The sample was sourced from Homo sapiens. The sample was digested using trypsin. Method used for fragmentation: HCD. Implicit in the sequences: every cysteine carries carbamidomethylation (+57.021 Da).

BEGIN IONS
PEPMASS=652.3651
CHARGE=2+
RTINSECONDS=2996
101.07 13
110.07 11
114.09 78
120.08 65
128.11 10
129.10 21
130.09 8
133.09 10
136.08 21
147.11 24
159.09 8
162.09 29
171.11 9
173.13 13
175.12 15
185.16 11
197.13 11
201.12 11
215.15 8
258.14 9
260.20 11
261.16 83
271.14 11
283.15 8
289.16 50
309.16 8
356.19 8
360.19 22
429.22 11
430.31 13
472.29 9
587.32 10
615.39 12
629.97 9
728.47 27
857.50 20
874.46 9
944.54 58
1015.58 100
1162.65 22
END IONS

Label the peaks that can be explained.
147.11 y(1), 260.20 y(2), 430.31 y(4), 615.39 y(6), 728.47 y(7), 944.54 y(9), 1015.58 y(10), 1162.65 y(11), 289.16 b(2), 360.19 b(3), 129.10 y(1)-H2O, 130.09 y(1)-NH3, 271.14 b(2)-H2O, 429.22 b(4)-H2O, 114.09 a(1), 261.16 a(2), 171.11 internal-GI, 356.19 internal-LNAG, 120.08 imm F

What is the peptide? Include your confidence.
#1 (ac)-VFASELNAGIIK (confidence 99%)

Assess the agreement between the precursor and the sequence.
Theoretical m/z 652.3665; mass error -2.1 ppm.